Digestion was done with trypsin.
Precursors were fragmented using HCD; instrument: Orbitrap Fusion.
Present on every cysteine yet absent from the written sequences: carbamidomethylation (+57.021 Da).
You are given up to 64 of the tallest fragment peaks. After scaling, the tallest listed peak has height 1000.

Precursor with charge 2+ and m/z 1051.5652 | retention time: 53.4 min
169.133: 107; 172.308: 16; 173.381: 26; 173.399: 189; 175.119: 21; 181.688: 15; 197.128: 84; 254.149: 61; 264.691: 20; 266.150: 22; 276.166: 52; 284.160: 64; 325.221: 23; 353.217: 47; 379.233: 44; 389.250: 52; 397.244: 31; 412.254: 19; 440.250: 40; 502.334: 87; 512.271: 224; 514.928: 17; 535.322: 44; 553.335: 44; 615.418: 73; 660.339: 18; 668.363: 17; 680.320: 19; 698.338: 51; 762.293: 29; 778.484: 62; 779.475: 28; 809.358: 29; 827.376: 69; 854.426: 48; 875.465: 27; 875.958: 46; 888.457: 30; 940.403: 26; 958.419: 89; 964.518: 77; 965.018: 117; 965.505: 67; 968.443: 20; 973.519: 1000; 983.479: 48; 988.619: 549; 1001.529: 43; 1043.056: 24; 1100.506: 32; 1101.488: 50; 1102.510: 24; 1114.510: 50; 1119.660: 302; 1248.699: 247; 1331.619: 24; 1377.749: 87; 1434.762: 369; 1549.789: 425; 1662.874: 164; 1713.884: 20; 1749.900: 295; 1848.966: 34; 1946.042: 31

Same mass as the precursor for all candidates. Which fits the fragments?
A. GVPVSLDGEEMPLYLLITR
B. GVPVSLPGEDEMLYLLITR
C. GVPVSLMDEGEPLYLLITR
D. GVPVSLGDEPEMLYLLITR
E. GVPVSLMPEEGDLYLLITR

Candidate A: GVPVSLDGEEMPLYLLITR. Counting the matched b and y ions gives 27 for A, 18 for B, 20 for C, 21 for D and 18 for E.

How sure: firm, 99%
Matched peaks: 169.133 internal VP-CO, 175.119 y1, 197.128 internal VP, 254.149 b3, 266.150 internal PVS-H2O, 276.166 y2, 284.160 internal PVS, 325.221 a4, 353.217 b4, 389.250 y3, 397.244 internal PVSL, 412.254 a5, 440.250 b5, 502.334 y4, 512.271 internal PVSLD, 535.322 b6-H2O, 553.335 b6, 615.418 y5, 668.363 b7, 778.484 y6, 854.426 b9, 875.465 y15^2, 964.518 y17-H2O^2, 965.018 y17-NH3^2, 973.519 y17^2, 983.479 b10, 988.619 y8, 1043.056 prec-NH3^2, 1114.510 b11, 1119.660 y9, 1248.699 y10, 1377.749 y11, 1434.762 y12, 1549.789 y13, 1662.874 y14, 1713.884 b16, 1749.900 y15, 1848.966 y16, 1946.042 y17